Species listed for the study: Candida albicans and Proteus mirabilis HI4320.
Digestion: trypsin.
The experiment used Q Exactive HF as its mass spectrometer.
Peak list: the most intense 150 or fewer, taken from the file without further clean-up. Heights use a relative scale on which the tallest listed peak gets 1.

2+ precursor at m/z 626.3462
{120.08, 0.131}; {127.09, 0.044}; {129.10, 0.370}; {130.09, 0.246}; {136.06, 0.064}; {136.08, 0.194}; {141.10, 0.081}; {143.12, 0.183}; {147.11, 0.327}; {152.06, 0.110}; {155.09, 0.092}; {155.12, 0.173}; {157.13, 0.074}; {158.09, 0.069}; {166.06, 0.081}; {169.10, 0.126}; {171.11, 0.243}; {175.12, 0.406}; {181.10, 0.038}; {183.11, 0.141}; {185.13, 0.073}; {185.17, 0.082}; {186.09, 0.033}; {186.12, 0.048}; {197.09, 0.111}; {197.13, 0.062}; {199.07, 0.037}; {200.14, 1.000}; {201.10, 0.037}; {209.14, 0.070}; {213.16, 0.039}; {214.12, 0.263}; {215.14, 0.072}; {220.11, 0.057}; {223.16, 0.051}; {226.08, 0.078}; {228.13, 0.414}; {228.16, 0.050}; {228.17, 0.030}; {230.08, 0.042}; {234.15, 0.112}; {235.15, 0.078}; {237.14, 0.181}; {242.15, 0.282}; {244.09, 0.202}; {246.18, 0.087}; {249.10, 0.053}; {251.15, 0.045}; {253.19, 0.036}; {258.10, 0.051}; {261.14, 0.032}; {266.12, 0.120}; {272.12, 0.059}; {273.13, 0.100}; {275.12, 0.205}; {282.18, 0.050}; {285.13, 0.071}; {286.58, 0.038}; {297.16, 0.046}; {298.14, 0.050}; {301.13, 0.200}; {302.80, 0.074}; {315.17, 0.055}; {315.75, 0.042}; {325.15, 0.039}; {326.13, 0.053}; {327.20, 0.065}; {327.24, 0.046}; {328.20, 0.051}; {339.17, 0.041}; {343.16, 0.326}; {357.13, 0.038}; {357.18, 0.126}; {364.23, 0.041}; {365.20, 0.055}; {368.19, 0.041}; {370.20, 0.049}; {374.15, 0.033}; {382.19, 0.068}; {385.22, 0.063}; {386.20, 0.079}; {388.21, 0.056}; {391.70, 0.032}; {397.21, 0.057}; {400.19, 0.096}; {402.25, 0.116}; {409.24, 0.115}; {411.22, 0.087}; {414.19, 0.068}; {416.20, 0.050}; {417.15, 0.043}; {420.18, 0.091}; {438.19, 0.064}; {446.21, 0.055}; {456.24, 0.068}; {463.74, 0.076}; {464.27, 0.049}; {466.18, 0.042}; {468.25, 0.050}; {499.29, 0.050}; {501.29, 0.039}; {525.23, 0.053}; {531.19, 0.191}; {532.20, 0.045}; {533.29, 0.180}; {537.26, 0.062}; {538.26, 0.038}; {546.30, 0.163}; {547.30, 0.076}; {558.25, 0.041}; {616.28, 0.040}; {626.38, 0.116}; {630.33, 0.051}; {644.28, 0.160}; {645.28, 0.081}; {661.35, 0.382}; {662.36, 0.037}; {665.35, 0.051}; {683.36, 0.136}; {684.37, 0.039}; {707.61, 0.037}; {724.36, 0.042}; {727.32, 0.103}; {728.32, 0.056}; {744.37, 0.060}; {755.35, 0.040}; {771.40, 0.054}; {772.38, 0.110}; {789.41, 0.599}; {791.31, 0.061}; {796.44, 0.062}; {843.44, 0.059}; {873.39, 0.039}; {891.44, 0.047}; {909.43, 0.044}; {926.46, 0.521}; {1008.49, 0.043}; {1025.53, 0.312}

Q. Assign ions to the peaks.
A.
mz,ion
147.11,y1
246.18,y2
409.24,y3
546.30,y4
683.36,y5
796.44,y6
214.12,b2
343.16,b3
456.24,b4
843.44,b7
129.10,y1-H2O
130.09,y1-NH3
228.17,y2-H2O
197.09,b2-NH3
325.15,b3-H2O
326.13,b3-NH3
186.12,a2
315.17,a3
136.08,Y immonium

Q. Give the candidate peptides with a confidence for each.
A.
#1 VNELIHHYVK: secure, 99%
Likely co-fragmented peptide: NIVHQQMGGLR, charge 2, m/z 626.83; its peaks: y1 175.12, b2 228.13, b3 327.20, y4 402.25, y5 533.29, y6 661.35, y7 789.41, y8 926.46, y9 1025.53